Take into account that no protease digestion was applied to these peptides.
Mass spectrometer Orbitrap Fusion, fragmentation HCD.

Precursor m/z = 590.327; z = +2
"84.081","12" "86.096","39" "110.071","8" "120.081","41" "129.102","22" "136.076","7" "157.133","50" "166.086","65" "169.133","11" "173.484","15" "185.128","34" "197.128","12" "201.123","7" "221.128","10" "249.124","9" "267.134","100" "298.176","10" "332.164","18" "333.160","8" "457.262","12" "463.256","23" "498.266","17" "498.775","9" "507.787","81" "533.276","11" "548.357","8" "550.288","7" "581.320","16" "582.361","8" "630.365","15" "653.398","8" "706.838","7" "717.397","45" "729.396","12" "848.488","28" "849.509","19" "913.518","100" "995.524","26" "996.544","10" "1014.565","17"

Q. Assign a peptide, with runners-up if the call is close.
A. ALM(+15.99)GKISPVTF (0.99)

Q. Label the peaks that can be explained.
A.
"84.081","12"[immonium K-17] "86.096","39"[immonium L/I] "110.071","8"[unknown] "120.081","41"[immonium F] "129.102","22"[unknown] "136.076","7"[unknown] "157.133","50"[a2] "166.086","65"[y1] "169.133","11"[PV-28 internal] "173.484","15"[unknown] "185.128","34"[b2] "197.128","12"[PV internal] "201.123","7"[IS internal] "221.128","10"[unknown] "249.124","9"[y2-18] "267.134","100"[y2] "298.176","10"[ISP internal] "332.164","18"[b3] "333.160","8"[M(+15.99)GK internal] "457.262","12"[b9^2] "463.256","23"[y4] "498.266","17"[y9^2] "498.775","9"[unknown] "507.787","81"[b10^2] "533.276","11"[unknown] "548.357","8"[unknown] "550.288","7"[y5] "581.320","16"[precursor-18^2] "582.361","8"[unknown] "630.365","15"[b6] "653.398","8"[b7-64] "706.838","7"[unknown] "717.397","45"[b7] "729.396","12"[unknown] "848.488","28"[y8] "849.509","19"[unknown] "913.518","100"[b9] "995.524","26"[y9] "996.544","10"[unknown] "1014.565","17"[b10]